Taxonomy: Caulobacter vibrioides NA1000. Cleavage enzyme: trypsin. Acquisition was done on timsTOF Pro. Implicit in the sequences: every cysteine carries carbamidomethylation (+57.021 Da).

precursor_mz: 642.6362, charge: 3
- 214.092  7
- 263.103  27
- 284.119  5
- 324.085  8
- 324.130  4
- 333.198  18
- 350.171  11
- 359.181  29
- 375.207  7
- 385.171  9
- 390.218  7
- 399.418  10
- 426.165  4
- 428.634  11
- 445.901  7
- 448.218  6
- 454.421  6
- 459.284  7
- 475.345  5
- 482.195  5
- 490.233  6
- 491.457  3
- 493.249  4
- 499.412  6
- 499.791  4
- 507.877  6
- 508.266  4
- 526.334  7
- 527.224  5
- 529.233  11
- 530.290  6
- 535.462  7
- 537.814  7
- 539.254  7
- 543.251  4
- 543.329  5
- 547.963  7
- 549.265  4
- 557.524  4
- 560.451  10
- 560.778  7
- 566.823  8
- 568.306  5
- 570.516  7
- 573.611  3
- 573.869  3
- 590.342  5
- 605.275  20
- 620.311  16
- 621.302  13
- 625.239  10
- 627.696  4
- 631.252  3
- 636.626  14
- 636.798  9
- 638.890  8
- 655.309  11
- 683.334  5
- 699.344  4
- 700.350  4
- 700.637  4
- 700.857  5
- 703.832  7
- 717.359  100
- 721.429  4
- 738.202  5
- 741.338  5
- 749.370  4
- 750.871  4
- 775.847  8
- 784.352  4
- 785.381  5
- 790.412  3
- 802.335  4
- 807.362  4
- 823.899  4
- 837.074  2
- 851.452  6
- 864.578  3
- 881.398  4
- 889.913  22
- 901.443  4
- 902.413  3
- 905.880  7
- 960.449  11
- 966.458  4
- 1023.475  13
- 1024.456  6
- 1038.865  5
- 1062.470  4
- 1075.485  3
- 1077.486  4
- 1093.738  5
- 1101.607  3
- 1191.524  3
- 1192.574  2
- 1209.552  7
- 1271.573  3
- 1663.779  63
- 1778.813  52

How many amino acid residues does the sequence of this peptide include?
Residue count: 17.

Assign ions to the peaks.
333.198 y2 +WK; 448.218 y3 +D; 549.265 y4 +T; 620.311 y5 +A; 717.359 y6 +P; 359.181 y6(2+); 960.449 y9 +GAD; 1075.485 y10 +D; 1271.573 y12 +PV; 700.350 y13(2+) +K; 750.871 y14(2+) +T; 1663.779 y15 +Y; 1778.813 y16 +D; 889.913 y16(2+); 263.103 b2 +FD; 426.165 b3 +Y; 527.224 b4 +T; 655.309 b5 +K; 966.458 b8 +PVD; 1023.475 b9 +G; 1209.552 b11 +AD; 605.275 b11(2+); 699.344 y6-H2O; 350.171 y6-H2O(2+); 529.233 y10-H2O(2+); 823.899 y15-NH3(2+); 1077.486 b10-NH3; 539.254 b10-NH3(2+); 1191.524 b11-H2O; 881.398 b16-H2O(2+); 636.626 precursor-H2O(3+); 385.171 int. DPAT; 700.857 y13(2+) 13C

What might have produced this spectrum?
FDYTKPVDGADPATDWK (confidence 0.99)

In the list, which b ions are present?
b2, b3, b4, b5, b8, b9 and b11.

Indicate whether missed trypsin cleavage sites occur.
It has none.

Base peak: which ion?
The peak at m/z 717.359 is y6: the last 6 residues (PATDWK), charge 1+.